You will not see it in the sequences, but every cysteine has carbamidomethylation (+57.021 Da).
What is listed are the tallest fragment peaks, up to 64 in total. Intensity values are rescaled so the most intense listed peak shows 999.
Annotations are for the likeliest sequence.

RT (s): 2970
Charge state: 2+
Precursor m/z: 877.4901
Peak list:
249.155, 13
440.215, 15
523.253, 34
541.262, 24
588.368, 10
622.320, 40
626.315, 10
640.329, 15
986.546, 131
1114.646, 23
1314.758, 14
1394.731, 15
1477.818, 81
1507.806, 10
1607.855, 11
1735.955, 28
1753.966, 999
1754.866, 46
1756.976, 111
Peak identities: {"588.368": "y6", "986.546": "y10", "1114.646": "y11", "1314.758": "y13", "1477.818": "y14", "440.215": "b3", "541.262": "b4", "640.329": "b5", "1607.855": "b15", "523.253": "b4-18", "622.320": "b5-18", "249.155": "a2", "1753.966": "precursor"}
Candidates, best first: {"YIYTVKPTAEGGLITK": 0.90}
Modifications: none
Calculated mass: 1752.9662 Da
Explained intensity: 86%
Cleavages seen: 7 of 15
Source protein: Vitellogenin 3, phosvitinless (vtg3, A0A8D0AVN1)
Protein positions: 220-235
Stretches of unproven order: Y1-I2, P7-E10, G11-T15

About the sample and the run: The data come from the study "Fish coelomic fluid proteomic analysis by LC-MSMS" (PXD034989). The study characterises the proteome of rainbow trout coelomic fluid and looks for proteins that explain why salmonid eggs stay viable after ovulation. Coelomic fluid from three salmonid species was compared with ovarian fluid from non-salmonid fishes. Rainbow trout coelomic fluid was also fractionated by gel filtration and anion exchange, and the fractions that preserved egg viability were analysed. For digestion, trypsin was used. For these measurements the instrument was timsTOF Pro.